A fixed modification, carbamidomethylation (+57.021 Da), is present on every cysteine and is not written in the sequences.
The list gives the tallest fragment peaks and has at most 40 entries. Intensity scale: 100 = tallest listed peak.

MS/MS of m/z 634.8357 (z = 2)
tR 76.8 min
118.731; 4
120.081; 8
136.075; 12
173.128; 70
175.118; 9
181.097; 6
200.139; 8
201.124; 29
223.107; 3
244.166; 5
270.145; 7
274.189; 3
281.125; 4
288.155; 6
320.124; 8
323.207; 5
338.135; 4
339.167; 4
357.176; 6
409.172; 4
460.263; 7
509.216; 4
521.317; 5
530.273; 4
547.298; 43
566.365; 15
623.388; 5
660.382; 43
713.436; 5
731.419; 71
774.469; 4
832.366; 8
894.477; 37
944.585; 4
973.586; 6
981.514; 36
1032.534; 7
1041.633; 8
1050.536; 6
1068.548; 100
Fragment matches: y1 at 175.118 | y2 at 274.189 | y3 at 460.263 | y6 at 731.419 | y7 at 894.477 | y8 at 981.514 | y9 at 1068.548 | b2 at 201.124 | b3 at 288.155 | y9-H2O at 1050.536 | b3-H2O at 270.145 | b4-H2O at 357.176 | a2 at 173.128 | internal-SSY-H2O at 320.124 | internal-SSY at 338.135 | immonium Y at 136.075
Best match: SLSSYTVAWVR
Confidence: 99%
Modifications: none
Theoretical neutral mass: 1267.6561 Da
Intensity explained: 66%
Backbone bonds with an ion: 7 of 10
Peptide ends: one end was not made by the enzyme
Stretches of unproven order: S1-L2, T6-A8

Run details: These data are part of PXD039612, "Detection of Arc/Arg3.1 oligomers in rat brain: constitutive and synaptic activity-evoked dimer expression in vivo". Sample source (organism): Rattus norvegicus. enzyme=trypsin. The instrument was Orbitrap Exploris 480, and the fragmentation method was HCD.